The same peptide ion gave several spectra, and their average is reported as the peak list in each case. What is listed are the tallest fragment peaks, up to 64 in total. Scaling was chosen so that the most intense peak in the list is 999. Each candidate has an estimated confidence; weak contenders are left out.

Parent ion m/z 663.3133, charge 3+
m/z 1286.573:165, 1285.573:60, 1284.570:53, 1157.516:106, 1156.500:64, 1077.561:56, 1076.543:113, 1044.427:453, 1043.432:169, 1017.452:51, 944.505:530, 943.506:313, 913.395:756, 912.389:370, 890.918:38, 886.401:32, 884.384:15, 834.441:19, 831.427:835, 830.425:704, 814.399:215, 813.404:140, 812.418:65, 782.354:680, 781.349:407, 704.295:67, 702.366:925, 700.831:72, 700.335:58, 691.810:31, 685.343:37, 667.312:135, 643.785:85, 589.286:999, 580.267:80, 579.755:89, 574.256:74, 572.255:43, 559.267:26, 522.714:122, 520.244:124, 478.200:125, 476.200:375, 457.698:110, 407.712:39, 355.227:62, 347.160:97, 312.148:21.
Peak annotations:
347.160	y3+
407.712	y7-NH3++
476.200	y4+
520.244	b5+
522.714	b9++
572.255	y5-NH3+
574.256	int(PDVFN[+0.9840])
589.286	y5+
643.785	b11++
667.312	b6+
685.343	y6-NH3+
691.810	b12-NH3++
700.335	b12++
700.831	b12++ isotope
702.366	y6+
782.354	b7+
813.404	y7-H2O+
814.399	y7-NH3+
831.427	y7+
913.395	b8+
944.505	y8+
1044.427	b9+
1157.516	b10+
1286.573	b11+
Candidate sequences:
1. AHPDVFN[+0.9840]MMLQ[+0.9840]ILEDGR: 99%
Molecular formula: C86H134N22O28S2

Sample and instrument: The sample derives from Zea mays. The experiment used CID for fragmentation.